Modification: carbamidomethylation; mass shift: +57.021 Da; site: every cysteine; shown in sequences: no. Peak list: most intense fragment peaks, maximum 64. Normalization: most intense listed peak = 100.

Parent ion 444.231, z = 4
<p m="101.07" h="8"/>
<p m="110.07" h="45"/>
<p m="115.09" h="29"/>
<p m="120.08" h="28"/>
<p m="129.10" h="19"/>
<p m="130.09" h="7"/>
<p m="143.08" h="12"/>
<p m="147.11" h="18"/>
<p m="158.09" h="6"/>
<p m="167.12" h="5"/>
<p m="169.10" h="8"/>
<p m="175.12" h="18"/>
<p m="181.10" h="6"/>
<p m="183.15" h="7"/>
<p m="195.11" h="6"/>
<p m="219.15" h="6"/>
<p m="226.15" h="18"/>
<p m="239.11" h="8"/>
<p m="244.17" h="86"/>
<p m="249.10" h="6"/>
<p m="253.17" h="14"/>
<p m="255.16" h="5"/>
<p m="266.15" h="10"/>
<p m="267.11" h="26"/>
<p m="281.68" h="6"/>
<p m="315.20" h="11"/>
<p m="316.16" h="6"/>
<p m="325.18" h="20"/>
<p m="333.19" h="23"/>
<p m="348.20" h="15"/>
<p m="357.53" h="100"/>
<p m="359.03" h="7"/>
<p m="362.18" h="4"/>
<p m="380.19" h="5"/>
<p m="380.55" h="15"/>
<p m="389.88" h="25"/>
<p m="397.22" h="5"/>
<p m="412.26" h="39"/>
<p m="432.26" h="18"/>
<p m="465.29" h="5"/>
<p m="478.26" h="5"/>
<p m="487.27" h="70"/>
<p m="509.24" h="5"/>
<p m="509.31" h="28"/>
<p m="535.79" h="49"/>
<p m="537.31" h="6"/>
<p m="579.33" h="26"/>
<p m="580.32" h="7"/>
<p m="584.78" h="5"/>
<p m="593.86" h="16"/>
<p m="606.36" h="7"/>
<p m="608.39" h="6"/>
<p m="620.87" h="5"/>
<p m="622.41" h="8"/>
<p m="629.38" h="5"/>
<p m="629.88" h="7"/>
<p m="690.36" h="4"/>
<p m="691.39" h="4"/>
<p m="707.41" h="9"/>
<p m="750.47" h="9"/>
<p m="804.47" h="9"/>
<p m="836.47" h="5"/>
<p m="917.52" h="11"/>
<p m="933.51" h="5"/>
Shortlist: {"HEIEKRPT(ph)PPPPAPK": "99%"}
Calculated monoisotopic mass: 1772.8975 Da
Intensity explained: 49%
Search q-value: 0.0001
Species: Neurospora crassa
Neutral mass: 1772.895 Da
Order not shown by the fragments: H1-E2, K5-R6, P7-P9
Identified fragments: y1 (147.11), y2 (244.17), y3 (315.20), y4 (412.26), y5 (509.31), y5++ (255.16), y6 (606.36), b2 (267.11), b3 (380.19), b4 (509.24), b6++ (397.22), b9++ (584.78), y1-H2O (129.10), y1-NH3 (130.09), y2-H2O (226.15), b2-H2O (249.10), b3-H2O (362.18), b8-H3PO4++ (487.27), b9-H3PO4++ (535.79), a2 (239.11), int(PP-CO) (167.12), int(PA) (169.10), int(PP) (195.11), int(PPA) (266.15), Imm-H (110.07)

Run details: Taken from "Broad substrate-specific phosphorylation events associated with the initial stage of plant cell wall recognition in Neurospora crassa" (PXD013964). The specimen is from Neurospora crassa. Recorded for this sample: strain: FGSC 2489; genotype: wild type; medium: Vogel's salts, pre-grown on 2% sucrose; treatment: D-xylose; dose: 2 mM; time: 2 minute; extract: IMAC phosphopeptide enrichment. Proteins were cut into peptides with trypsin. Acquisition was done on Q Exactive.